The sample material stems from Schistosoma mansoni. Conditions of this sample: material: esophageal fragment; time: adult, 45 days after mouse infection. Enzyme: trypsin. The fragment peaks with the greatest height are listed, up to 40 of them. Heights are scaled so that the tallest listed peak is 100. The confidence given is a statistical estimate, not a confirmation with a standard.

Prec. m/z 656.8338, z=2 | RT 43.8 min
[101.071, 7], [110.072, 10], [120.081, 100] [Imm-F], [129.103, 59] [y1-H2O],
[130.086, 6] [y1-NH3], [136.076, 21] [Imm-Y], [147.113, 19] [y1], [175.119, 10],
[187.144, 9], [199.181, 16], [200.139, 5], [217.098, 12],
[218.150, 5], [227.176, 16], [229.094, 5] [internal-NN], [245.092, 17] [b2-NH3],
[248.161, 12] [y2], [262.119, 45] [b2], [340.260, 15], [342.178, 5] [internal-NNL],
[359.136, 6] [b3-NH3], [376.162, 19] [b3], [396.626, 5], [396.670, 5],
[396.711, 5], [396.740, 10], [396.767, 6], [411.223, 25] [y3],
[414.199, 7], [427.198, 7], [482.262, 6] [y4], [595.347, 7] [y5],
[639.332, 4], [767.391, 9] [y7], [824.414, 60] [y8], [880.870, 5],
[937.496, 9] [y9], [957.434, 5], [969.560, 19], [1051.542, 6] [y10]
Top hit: FNNLGGDLAYTK
Reliability: 99%
Formula: C59H89N15O19
Matched intensity: 70%
Backbone bonds with an ion: 9 of 11
Source protein: Formin binding protein and related proteins (A0A3Q0KHD4)
Position in protein: 437-448
Taxon: Schistosoma mansoni
Neutral mass: 1311.653 Da